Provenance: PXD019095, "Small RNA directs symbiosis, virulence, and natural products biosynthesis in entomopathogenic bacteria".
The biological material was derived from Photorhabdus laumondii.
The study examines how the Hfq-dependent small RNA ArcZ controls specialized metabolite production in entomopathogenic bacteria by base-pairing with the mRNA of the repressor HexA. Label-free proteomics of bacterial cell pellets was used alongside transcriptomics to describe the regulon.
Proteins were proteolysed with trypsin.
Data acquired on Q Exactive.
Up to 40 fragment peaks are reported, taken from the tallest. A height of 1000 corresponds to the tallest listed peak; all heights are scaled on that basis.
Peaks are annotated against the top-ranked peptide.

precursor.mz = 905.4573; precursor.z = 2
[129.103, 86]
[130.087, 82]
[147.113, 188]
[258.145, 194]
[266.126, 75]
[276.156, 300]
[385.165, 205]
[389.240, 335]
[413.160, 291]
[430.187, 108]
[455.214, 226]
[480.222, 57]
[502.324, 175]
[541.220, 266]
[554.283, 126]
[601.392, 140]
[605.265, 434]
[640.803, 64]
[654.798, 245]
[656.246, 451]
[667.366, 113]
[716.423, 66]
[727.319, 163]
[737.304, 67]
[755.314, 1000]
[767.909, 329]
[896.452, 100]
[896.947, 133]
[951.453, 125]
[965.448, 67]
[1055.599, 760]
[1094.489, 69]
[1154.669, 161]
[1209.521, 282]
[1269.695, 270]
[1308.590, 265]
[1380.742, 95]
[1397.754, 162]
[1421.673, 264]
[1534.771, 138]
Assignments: 147.113 y1; 276.156 y2; 389.240 y3; 502.324 y4; 601.392 y5; 716.423 y6; 1055.599 y9; 1154.669 y10; 1269.695 y11; 1397.754 y12; 413.160 b4; 541.220 b5; 656.246 b6; 755.314 b7; 965.448 b9; 1094.489 b10; 1209.521 b11; 605.265 b11^2; 1308.590 b12; 654.798 b12^2; 1421.673 b13; 1534.771 b14; 129.103 y1-H2O; 130.087 y1-NH3; 258.145 y2-H2O; 737.304 b7-H2O; 385.165 a4; 727.319 a7; 896.452 precursor-H2O^2; 896.947 precursor-NH3^2; 266.126 int. HQ; 455.214 int. PLED; 480.222 int. HQDV; 554.283 int. PLEDV; 667.366 int. PLEDVI
Candidate: SGMHQDVPLEDVIIEK (very high, 99%)
Elemental formula: C78H128N20O27S
Error: +1.2 ppm
Explained intensity: 92%
Bond coverage: 11 of 15
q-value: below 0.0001
Source protein: Peptidyl-prolyl cis-trans isomerase (ppiB, A0A6L9JPU9)
Residues: 144-159
Taxon: Photorhabdus laumondii